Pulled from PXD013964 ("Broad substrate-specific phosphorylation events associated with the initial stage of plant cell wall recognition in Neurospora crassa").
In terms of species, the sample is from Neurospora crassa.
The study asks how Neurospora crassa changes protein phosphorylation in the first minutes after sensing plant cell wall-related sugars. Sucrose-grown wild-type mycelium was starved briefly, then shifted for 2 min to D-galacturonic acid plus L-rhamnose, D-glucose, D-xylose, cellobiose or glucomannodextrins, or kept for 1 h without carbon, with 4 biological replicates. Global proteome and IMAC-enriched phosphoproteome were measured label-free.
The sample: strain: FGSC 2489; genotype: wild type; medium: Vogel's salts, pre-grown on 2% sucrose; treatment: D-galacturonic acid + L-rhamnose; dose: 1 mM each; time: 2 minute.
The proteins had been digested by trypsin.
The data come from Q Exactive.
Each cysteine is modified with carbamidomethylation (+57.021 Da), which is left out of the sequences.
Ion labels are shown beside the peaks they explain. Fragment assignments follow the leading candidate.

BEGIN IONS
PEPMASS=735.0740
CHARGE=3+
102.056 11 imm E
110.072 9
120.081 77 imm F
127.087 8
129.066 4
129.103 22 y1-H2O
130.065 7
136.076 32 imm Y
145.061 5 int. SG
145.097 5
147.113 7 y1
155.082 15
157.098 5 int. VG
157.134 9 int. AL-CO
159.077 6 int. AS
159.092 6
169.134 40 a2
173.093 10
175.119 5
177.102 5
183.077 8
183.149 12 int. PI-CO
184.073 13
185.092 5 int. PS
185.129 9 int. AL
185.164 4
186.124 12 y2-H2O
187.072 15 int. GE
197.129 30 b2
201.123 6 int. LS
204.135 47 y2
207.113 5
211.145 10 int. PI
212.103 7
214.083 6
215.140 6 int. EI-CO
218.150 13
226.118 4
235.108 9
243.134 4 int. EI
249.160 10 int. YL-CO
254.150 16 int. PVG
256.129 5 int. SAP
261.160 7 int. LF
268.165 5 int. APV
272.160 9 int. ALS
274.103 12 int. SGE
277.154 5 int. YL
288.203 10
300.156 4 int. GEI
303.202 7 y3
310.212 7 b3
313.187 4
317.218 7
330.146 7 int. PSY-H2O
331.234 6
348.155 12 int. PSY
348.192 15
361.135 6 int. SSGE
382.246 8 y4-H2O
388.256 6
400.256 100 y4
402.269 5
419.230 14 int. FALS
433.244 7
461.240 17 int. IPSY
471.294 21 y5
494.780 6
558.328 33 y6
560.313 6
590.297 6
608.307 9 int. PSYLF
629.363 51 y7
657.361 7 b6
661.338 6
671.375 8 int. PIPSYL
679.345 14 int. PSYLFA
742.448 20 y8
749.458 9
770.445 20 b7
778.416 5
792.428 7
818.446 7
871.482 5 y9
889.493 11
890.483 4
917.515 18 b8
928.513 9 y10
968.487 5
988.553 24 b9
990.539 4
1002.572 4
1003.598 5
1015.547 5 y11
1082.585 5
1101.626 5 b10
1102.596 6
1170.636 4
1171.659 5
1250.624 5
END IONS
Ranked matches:
#1 VPIPSYLFALSSGEIASAPVGK (confidence 99%)
Modified residues: none; Mass error: +3.0 ppm; Intensity explained: 74%; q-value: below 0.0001; Source protein: Leucine aminopeptidase 2 (ara-1, Q7S785); Protein's organism: Neurospora crassa; Stretches of unproven order: V1-P2, P4-Y6